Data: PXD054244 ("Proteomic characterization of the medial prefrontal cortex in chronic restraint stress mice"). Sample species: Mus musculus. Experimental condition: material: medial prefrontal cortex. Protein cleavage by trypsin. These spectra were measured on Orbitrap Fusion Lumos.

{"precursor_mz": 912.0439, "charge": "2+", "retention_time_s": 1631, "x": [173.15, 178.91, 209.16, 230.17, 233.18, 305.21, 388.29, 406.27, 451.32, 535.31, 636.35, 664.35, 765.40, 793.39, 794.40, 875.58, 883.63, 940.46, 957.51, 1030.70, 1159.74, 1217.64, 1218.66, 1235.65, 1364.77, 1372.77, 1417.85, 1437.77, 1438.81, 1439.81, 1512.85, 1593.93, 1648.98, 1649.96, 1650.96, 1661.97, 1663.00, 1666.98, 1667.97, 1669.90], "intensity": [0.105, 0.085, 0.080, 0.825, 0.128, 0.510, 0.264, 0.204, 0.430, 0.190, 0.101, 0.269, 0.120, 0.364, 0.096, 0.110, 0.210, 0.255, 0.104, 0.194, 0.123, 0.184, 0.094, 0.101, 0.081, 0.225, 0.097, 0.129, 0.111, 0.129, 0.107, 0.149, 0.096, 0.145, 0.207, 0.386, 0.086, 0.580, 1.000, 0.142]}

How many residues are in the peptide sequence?
It has 7 residues.

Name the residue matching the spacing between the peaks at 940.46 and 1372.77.
Difference 432.31, in line with lysine (K) with a TMTpro tag (residue mass 432.30).

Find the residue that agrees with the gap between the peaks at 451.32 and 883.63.
A difference of 432.31 is observed; it matches lysine (K) with a TMTpro tag, residue mass 432.30.

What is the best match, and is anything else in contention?
[+304.2071]-TEEEFK[+304.2071]K[+304.2071]
Certainty: 99%

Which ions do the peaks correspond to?
305.21 is intact tag | 451.32 is y1 | 793.39 is b4 | 664.35 is b3 | 940.46 is b5 | 1372.77 is b6 | 883.63 is y2 | 406.27 is b1 | 1030.70 is y3 | 535.31 is b2 | 1159.74 is y4 | 765.40 is a4 | 636.35 is a3 | 1417.85 is y6

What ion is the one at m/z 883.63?
Ion y2 is the peak at m/z 883.63: the last 2 residues (KK), charge 1+.

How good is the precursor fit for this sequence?
theoretical_mz=912.0402; error=+4.1 ppm.

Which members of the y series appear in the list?
y1, y2, y3, y4 and y6.

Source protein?
Protein disulfide-isomerase A3 (Pdia3, P27773), residues 141 to 147.